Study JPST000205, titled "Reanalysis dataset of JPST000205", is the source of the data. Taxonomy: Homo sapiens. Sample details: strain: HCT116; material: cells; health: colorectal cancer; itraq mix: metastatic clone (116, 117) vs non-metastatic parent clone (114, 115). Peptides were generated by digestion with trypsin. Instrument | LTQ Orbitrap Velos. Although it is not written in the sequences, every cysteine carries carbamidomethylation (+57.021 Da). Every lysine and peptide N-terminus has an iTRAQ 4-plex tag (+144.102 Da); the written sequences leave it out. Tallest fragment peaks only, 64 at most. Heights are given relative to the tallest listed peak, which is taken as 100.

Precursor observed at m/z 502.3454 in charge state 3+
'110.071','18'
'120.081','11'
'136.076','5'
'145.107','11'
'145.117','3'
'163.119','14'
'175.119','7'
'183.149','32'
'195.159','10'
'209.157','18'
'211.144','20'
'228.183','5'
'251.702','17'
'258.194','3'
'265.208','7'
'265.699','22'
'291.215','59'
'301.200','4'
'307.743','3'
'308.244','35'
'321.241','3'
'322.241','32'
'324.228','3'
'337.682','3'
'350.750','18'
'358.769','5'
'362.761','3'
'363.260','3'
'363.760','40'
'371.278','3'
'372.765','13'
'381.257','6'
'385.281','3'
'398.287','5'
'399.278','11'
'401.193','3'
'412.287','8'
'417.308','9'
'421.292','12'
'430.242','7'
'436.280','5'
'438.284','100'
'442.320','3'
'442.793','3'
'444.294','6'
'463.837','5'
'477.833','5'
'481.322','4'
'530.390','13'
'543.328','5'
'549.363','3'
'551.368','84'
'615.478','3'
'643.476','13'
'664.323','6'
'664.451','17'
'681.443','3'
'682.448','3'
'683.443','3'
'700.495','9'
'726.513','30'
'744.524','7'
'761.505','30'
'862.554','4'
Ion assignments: 291.215 = y1 | 438.284 = y2 | 551.368 = y3 | 664.451 = y4 | 761.505 = y5 | 381.257 = y5++ | 862.554 = y6 | 417.308 = b1 | 209.157 = b1++ | 530.390 = b2 | 265.699 = b2++ | 643.476 = b3 | 322.241 = b3++ | 744.524 = b4 | 372.765 = b4++ | 421.292 = b5++ | 477.833 = b6++ | 726.513 = b4-H2O | 363.760 = b4-H2O++ | 412.287 = b5-H2O++ | 615.478 = a3 | 183.149 = int PI-CO | 211.144 = int PI | 324.228 = int PII | 120.081 = F immonium | 145.107 = cleaved tag
Best hit: KILTPIIFK
Confidence: 99%
Other candidates: none
Calculated monoisotopic mass: 1504.0118 Da
Backbone bonds with an ion: 8 of 8
Measured neutral mass: 1504.014 Da